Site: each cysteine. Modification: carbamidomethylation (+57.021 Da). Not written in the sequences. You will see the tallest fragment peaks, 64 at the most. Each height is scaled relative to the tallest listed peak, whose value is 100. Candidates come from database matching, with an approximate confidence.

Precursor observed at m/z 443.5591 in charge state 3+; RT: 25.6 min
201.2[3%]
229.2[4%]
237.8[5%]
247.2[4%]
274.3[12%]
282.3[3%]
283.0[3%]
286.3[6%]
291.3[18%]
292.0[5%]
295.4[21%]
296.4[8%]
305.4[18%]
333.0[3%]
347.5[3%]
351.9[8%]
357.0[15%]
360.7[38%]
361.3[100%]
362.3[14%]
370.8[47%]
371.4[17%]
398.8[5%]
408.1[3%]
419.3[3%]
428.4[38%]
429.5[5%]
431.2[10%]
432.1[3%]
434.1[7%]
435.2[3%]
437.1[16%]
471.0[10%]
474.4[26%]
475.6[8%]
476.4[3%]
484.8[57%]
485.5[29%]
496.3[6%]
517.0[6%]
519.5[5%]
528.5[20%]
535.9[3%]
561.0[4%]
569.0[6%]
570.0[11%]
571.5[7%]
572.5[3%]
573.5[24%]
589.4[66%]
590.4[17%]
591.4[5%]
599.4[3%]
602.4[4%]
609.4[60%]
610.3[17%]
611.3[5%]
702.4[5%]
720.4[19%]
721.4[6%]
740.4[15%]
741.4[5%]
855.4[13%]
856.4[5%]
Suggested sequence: AHADTIMDLSVR (tentative, 50%); or AHADTLMDLSVR (tentative, 50%)
Neutral mass: 1327.655 Da
Labelled peaks, assuming the first:
mz,ion
274.3,y2
295.4,y5++
305.4,b6++
351.9,y6-H2O++
360.7,y6++
361.3,y3
362.3,y3 13C
370.8,b7++
428.4,b8++
474.4,y4
475.6,y4 13C
484.8,b9++
496.3,b5
528.5,b10++
561.0,y10++
589.4,y5
590.4,y5 13C
609.4,b6
610.3,b6 13C
702.4,y6-H2O
720.4,y6
721.4,y6 13C
740.4,b7
741.4,b7 13C
855.4,b8
856.4,b8 13C

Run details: The specimen is from Eubacterium limosum. Sample conditions: strain: ATCC 8486; material: cells; medium: defined medium with 50 mM proline betaine; treatment: growth substrate proline betaine. Digestion was done with trypsin. Instrument for these spectra: Orbitrap Fusion. Fragment m/z values are accurate only to about 0.5.